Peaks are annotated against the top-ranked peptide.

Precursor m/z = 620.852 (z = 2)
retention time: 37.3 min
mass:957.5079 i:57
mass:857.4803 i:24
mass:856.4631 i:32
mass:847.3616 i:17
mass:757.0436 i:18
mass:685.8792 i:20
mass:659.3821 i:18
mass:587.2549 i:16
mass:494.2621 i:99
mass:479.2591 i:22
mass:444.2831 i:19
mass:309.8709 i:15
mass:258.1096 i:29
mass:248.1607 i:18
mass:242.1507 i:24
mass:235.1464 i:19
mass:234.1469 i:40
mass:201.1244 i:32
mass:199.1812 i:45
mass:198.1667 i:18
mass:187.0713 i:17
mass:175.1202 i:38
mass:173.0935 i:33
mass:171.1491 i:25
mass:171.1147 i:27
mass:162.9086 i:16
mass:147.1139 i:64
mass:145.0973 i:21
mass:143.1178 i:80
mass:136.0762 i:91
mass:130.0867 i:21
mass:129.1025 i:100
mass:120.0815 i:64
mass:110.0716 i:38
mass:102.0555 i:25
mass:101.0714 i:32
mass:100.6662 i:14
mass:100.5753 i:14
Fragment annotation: 120.08 immonium F; 129.10 y1-H2O; 130.09 y1-NH3; 136.08 immonium Y; 143.12 a2; 147.11 y1; 171.11 b2; 234.15 y2; 479.26 y8++; 494.26 y4; 856.46 y7; 957.51 y8
Candidates: {"GLITSFKPYSK": 0.99}
PTMs: none | Intensity explained: 54% | Bonds covered: 6 of 10 | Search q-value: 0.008 | Protein: Phenylalanine--tRNA ligase, mitochondrial (MSF1, P08425) | Residues: 363-373 | Species: Saccharomyces cerevisiae | Stretches of unproven order: G1-L2, S5-K7, P8-Y9

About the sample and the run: The biological material was derived from Saccharomyces cerevisiae. The sample: material: mitochondria; genotype: wild type; method: Orbitrap Exploris 480, DDA positive mode. Enzyme: trypsin. The experiment used HCD for fragmentation.